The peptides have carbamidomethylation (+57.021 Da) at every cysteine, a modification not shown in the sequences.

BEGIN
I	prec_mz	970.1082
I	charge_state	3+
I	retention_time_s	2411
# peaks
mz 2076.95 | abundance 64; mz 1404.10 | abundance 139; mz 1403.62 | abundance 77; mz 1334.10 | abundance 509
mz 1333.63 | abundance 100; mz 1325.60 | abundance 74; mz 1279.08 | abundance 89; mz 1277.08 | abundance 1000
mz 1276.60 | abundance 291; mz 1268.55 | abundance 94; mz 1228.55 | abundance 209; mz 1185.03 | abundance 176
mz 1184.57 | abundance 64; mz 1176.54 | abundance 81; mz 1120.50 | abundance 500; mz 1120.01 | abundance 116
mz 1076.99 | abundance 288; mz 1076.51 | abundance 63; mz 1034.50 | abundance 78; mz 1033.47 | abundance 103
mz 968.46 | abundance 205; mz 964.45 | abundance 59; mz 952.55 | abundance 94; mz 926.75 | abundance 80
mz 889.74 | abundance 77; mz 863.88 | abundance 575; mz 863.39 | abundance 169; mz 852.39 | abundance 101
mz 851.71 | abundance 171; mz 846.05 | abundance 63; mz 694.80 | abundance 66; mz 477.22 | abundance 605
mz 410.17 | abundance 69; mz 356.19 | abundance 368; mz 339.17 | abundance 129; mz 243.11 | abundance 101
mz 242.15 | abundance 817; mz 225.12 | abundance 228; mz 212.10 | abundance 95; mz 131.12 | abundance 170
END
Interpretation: LQNPSESSEPIPLESREEYMN[+0.9840]GMNR
Confidence: 90%
Modifications: deamidation on N21
Calculated mass: 2907.3015 Da
Precursor mass error: +0.4 ppm
Cleavages seen: 9 of 24
Observed mass: 2907.303 Da
Residues the ladder does not order: L1-Q2, E9-I11, P12-N21, G22-R25
What each peak is: 1277.08 (y22^2) | 242.15 (b2) | 477.22 (y4) | 863.88 (y14^2) | 1334.10 (y23^2) | 1120.50 (y19^2) | 356.19 (b3) | 1076.99 (y18^2) | 225.12 (b2-NH3) | 1228.55 (y21^2) | 1185.03 (y20^2) | 851.71 (y22^3) | 339.17 (b3-NH3) | 1033.47 (y17^2) | 243.11 (internal QN) | 212.10 (internal NP) | 1268.55 (y22-NH3^2)

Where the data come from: Source species: Homo sapiens. Enzymatic digestion was performed using trypsin. Note that fragmentation was by HCD.